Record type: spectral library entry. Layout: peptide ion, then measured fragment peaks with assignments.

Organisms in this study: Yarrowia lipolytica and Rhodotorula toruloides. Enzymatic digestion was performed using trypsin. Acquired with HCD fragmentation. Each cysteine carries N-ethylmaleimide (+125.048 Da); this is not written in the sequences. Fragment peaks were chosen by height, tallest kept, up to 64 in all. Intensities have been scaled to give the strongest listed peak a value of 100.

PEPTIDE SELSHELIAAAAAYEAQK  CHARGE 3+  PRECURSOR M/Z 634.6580
110.070[15][imm H]  115.086[13][int AA-CO]
120.080[77]  136.075[16][imm Y]
143.080[13][int AA]  147.111[14][y1]
159.112[29]  175.118[12]
178.321[10]  187.107[13]
214.118[13][int AAA]  217.080[10][b2]
275.170[11][y2]  304.163[12]
346.208[15][y3]  390.695[11][y7++]
403.228[15]  441.243[9]
455.234[14][b8++]  469.732[11]
475.250[17][y4]  476.757[11]
481.751[9][b9-H2O++]  490.261[32]
490.754[31][b9++]  505.252[13]
512.278[10]  526.273[52][b10++]
547.791[10]  561.792[31][b11++]
591.308[92]  606.300[12]
616.294[10]  628.665[10]
630.041[15]  638.313[89][y5]
654.286[16]  654.787[17]
683.294[14][b6]  703.819[21]
709.351[97][y6]  720.351[20]
748.405[10]  749.402[18]
777.855[16]  780.388[100][y7]
796.383[53][b7]  820.883[11]
822.404[11]  825.374[14]
834.378[33]  834.877[59]
851.428[55][y8]  867.427[21]
908.409[19]  909.464[49][b8]
922.460[33][y9]  938.453[32]
941.527[9]  980.503[47][b9]
993.500[20][y10]  1009.500[16]
1051.540[50][b10]  1122.580[27][b11]
Conf.: high